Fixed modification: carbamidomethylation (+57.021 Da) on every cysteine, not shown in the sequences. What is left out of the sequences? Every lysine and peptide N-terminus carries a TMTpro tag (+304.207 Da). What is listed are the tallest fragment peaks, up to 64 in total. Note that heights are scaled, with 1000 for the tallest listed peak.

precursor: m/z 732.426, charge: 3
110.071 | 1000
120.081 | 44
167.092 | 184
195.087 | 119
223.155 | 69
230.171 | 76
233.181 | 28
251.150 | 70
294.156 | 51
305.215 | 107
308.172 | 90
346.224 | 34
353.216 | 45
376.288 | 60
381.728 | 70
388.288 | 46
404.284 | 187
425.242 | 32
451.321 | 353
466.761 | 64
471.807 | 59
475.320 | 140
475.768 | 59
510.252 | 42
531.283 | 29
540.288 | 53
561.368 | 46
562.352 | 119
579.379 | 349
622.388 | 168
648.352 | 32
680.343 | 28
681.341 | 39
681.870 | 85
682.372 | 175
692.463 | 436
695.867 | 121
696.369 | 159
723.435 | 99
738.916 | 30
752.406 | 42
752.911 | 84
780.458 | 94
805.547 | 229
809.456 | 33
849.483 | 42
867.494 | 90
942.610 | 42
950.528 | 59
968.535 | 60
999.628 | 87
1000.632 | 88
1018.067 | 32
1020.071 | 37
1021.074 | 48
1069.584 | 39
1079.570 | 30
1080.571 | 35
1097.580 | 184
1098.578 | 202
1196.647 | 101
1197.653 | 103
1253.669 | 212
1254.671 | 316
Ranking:
1. VAFTGSTEVGHLIQK - 99%
Molecular formula: C87[13C]14H165N21[15N]4O28; Monoisotopic mass: 2194.2607 Da; Cleavages seen: 14 of 14; Taxon: Homo sapiens; Stretches of unproven order: none
Peak annotations:
110.071	immonium H
120.081	immonium F
167.092	internal GH-CO
195.087	internal GH
223.155	internal HL-CO
251.150	internal HL
294.156	internal VGH
305.215	cleaved tag
308.172	internal GHL
376.288	a1
404.284	b1
451.321	y1
471.807	y5^2+
475.320	b2
561.368	y2-H2O
562.352	y2-NH3
579.379	y2
622.388	b3
692.463	y3
695.867	b11^2+
696.369	b11^2+ isotope
723.435	b4
752.406	b12^2+
780.458	b5
805.547	y4
849.483	b6-H2O
867.494	b6
942.610	y5
950.528	b7-H2O
968.535	b7
999.628	y6
1000.632	y6 isotope
1069.584	a8
1079.570	b8-H2O
1080.571	b8-H2O isotope
1097.580	b8
1098.578	b8 isotope
1196.647	b9
1197.653	b9 isotope
1253.669	b10
1254.671	b10 isotope

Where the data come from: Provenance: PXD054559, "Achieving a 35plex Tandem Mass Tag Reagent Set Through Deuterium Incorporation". The specimen is from Homo sapiens. The sample: material: cells. Enzyme used for proteolysis: trypsin. The fragmentation method was HCD.